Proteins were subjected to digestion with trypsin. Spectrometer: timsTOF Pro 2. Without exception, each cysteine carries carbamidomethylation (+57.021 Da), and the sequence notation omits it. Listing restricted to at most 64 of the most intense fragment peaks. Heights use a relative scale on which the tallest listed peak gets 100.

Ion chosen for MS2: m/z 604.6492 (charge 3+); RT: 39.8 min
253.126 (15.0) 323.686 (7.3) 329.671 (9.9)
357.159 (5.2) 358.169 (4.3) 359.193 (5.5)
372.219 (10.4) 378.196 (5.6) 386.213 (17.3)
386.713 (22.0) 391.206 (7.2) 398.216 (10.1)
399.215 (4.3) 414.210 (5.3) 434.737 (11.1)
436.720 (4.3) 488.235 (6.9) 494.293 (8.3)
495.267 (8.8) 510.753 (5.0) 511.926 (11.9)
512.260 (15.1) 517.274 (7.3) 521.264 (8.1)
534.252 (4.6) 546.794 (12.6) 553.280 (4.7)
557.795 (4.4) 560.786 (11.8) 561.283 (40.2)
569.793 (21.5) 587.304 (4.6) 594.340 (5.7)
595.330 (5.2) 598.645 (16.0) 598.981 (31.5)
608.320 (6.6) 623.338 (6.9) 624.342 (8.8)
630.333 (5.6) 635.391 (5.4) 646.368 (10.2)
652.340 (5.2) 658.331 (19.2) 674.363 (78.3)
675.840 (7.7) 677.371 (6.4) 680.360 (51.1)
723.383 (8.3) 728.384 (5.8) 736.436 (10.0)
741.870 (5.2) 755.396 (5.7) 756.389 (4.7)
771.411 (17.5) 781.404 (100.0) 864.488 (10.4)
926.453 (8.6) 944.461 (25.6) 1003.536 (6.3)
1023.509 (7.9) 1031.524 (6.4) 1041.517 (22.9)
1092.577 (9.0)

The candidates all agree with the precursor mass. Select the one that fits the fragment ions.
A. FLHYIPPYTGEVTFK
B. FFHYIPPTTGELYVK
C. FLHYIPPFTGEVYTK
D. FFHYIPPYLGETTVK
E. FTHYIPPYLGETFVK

It is A, FLHYIPPYTGEVTFK. Series b and y, matched ions: 16 for A, 0 for B, 11 for C, 0 for D and 3 for E.

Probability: 99%
Peaks accounted for: y3-NH3 = 378.196 | b6 2+ = 386.213 | y7 2+ = 391.206 | b3 = 398.216 | LHY internal = 414.210 | b7 2+ = 434.737 | y4 = 494.293 | y9-H2O 2+ = 512.260 | y9 2+ = 521.264 | b9-H2O 2+ = 557.795 | y10-H2O 2+ = 560.786 | b4 = 561.283 | y10 2+ = 569.793 | p-H2O 3+ = 598.645 | p-NH3 3+ = 598.981 | y5 = 623.338 | a5 = 646.368 | b5 = 674.363 | y6 = 680.360 | b6 = 771.411 | y7 = 781.404 | y8-H2O = 926.453 | y8 = 944.461 | a8 = 1003.536 | y9-H2O = 1023.509 | b8 = 1031.524 | y9 = 1041.517